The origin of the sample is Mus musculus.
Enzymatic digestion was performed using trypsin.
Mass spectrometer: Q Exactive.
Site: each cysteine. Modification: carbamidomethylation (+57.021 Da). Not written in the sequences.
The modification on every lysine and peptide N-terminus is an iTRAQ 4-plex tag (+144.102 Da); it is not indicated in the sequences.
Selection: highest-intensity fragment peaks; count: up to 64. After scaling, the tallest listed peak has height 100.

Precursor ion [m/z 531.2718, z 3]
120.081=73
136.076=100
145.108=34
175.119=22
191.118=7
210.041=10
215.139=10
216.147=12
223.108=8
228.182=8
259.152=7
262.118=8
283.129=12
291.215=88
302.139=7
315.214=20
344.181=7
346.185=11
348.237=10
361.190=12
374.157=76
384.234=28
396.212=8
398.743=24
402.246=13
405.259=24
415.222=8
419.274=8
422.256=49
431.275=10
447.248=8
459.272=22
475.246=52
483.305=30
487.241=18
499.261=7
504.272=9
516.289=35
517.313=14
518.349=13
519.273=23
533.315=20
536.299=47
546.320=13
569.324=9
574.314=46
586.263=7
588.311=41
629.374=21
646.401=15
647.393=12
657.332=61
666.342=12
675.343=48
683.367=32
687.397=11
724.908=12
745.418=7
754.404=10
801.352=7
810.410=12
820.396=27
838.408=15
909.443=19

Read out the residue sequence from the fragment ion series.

Precursor at m/z 531.2718 and 3+, hence neutral mass 1590.794 Da.

Here is the y series, read from the C-terminus and starting from water plus a proton (19.018):
y1 291.215: +272.197 = K(+144.10)
y2 422.256: +131.041 = M
y3 536.299: +114.043 = N
y4 683.367: +147.068 = F
y5 754.404: +71.037 = A
From the last y ion to the whole peptide (MH+): 837.40 = a gap (residues unknown)

b series (read from the N-terminus; start 1.007, a proton):
b1 259.152: +258.145 = N with the terminal +144.10
b2 346.185: +87.033 = S
b3 459.272: +113.087 = L/I
b4 588.311: +129.039 = E
b5 675.343: +87.032 = S
b6 838.408: +163.065 = Y
b7 909.443: +71.035 = A

Peptide matched to the spectrum: NSLESYAFNMK, computed mass 1590.796 Da. The steps do not tell L from I, so the letters chosen there are not shown by the ladders.

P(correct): 99%
Matched peaks:
  120.081 imm(F)
  136.076 imm(Y)
  145.108 cleaved tag
  259.152 b1+
  262.118 int. FN
  291.215 y1+
  346.185 b2+
  422.256 y2+
  431.275 a3+
  459.272 b3+
  519.273 y3-NH3+
  536.299 y3+
  588.311 b4+
  657.332 b5-H2O+
  666.342 y4-NH3+
  675.343 b5+
  683.367 y4+
  754.404 y5+
  810.410 a6+
  820.396 b6-H2O+
  838.408 b6+
  909.443 b7+